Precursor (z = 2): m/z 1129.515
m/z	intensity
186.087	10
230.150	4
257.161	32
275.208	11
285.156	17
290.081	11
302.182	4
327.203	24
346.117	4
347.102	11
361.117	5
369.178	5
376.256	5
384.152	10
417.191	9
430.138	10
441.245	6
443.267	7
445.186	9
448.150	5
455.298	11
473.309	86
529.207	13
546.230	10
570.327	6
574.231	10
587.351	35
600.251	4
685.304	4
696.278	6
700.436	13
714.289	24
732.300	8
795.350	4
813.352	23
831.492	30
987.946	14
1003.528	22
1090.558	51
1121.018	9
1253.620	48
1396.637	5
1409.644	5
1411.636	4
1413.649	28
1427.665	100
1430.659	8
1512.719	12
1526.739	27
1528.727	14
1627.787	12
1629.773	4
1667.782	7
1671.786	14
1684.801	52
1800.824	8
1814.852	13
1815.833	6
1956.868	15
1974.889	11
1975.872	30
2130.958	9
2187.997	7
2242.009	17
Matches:
1) AGGVC(+57.02)EGTVC(+71.04)YSGDMLNPTKK [0.90]
Modified residues: carbamidomethylation on C5 and propionamide on C10
Chemical formula: C93H152N26O33S3
Calculated mass: 2257.0177 Da
Matched intensity: 68%
Cleavages seen: 15 of 20
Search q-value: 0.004
From protein: Pyruvate carboxylase (SMACR_05967, A0A8S8ZUM7)
Residues: 669-689
Protein's organism: Sordaria macrospora
Neutral mass: 2257.015 Da
Peak assignments:
* 186.087 = b3
* 230.150 = int(TK)
* 257.161 = a4
* 275.208 = y2
* 285.156 = b4
* 290.081 = int(C(+57.02)E)
* 327.203 = int(PTK)
* 347.102 = int(C(+57.02)EG)
* 376.256 = y3
* 417.191 = a5
* 441.245 = int(NPTK)
* 445.186 = b5
* 448.150 = int(C(+57.02)EGT)
* 455.298 = y4-H2O
* 473.309 = y4
* 570.327 = y5-NH3
* 574.231 = b6
* 587.351 = y5
* 700.436 = y6
* 714.289 = b8-H2O
* 732.300 = b8
* 813.352 = b9-H2O
* 1003.528 = y9
* 1090.558 = y10
* 1253.620 = y11
* 1409.644 = y12-H2O
* 1427.665 = y12
* 1526.739 = y13
* 1627.787 = y14
* 1667.782 = y15-NH3
* 1684.801 = y15
* 1956.868 = y17-NH3

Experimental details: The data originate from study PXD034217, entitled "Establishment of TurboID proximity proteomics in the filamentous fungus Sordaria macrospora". The sample material stems from Sordaria macrospora. Conditions of this sample: material: mycelium; medium: Sordaria Westergaard's medium with 50 nM biotin and 40 mg/L arginine; time: 4 days growth; treatment: biotin boost 10 µM, 30 min; extract: biotin affinity purification (Strep-Tactin). Digested with trypsin. Instrument for these spectra: Q Exactive HF. Fragment peaks have been charge-reduced to 1+ wherever their charge could be determined.